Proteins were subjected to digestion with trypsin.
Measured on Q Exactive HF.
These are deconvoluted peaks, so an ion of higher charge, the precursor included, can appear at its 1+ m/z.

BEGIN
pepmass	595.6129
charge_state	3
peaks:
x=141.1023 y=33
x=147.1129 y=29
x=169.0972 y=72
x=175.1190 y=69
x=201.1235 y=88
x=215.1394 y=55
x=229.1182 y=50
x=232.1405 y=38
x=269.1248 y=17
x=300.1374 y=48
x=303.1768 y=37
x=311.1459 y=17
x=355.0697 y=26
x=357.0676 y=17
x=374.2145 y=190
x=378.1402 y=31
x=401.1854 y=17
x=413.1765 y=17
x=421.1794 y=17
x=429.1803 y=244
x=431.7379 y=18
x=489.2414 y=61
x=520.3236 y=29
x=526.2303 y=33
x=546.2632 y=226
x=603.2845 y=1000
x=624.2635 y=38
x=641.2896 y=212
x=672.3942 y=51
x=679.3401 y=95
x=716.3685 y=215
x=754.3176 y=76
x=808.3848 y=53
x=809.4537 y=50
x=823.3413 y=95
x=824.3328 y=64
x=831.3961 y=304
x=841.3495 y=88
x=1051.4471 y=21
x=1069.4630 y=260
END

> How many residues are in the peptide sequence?
Peptide length = 19 residues.

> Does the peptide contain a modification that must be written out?
The answer is no.

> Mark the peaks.
y(1) +R at 175.1190, y(2) +G at 232.1405, y(3) +A at 303.1768, y(4) +A at 374.2145, y(5) +D at 489.2414, y(6) +G at 546.2632, y(7) +G at 603.2845, y(8) +L at 716.3685, y(9) +D at 831.3961, b(2) +PA at 169.0972, b(3) +M at 300.1374, b(4) +E at 429.1803, b(5) +P at 526.2303, b(8) +GNG at 754.3176, b(9) +S at 841.3495, b(11) +LD at 1069.4630, b(9)-H2O at 823.3413, b(11)-H2O at 1051.4471, a(2) at 141.1023, a(4) at 401.1854, SL internal at 201.1235, LD internal at 229.1182, PGN internal at 269.1248, PGNGS internal at 413.1765

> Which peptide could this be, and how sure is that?
- PAMEPGNGSLDLGGDAAGR [99%]

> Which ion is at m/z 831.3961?
The ion observed at m/z 831.3961 is y(9). It represents the last 9 residues (DLGGDAAGR), charge 1+.

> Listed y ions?
y1, y2, y3, y4, y5, y6, y7, y8 and y9.

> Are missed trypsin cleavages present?
It has none.

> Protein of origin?
Heterogeneous nuclear ribonucleoprotein U (Hnrnpu, Q8VEK3), residues 50 to 68.